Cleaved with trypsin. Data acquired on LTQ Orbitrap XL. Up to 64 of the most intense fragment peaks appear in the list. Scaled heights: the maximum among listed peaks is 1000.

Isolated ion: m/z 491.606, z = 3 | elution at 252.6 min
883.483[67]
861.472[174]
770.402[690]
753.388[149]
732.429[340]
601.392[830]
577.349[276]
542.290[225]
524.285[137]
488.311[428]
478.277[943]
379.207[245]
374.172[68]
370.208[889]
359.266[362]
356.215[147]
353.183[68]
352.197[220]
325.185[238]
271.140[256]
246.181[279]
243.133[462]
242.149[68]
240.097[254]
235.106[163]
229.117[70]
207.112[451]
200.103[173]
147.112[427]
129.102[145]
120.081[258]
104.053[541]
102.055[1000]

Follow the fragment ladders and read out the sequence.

The uncharged mass of the precursor at m/z 491.606 (3+) is 1471.796 Da.

y series, read from the C-terminus, starting from water plus a proton (19.018):
y1 147.112: +128.094 = K
y2 246.181: +99.069 = V
y3 359.266: +113.085 = L/I
y4 488.311: +129.045 = E
y5 601.392: +113.081 = L/I
y6 732.429: +131.037 = M
y7 861.472: +129.043 = E
From the last y ion to the intact peptide (MH+): 611.33 = an open gap

The b ions, taken from the N-terminus, build up from a proton (1.007):
b2 200.103: +199.096 = a gap that may be A + Q (this step gives no order)
b3 271.140: +71.037 = A
b4 370.208: +99.068 = V

Between the cleavages of b 370.208 and y 861.472, by the precursor mass: 242.13 = a gap that may be E + L/I, or K + N (this step gives no order)

That gives (199.096 Da)AV(242.13 Da)EMLELVK; these steps do not settle the rest. Mass does not tell L from I, so L stands for either.

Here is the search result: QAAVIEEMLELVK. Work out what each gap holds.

QA weighs 199.096, for the gap of 199.096.
IE weighs 242.127, for the gap of 242.13.
The peptide's calculated mass is 1471.796 Da.

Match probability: 99%
Fragment assignments: 102.055 imm E, 370.208 b4, 601.392 y5, 104.053 imm M, 243.133 int(IE), 488.311 y4, 147.112 y1, 359.266 y3, 732.429 y6, 246.181 y2, 271.140 b3, 352.197 b4-H2O, 861.472 y7, 200.103 b2, 356.215 int(LEL), 129.102 y1-H2O, 353.183 b4-NH3, 374.172 int(EML), 242.149 int(AAV)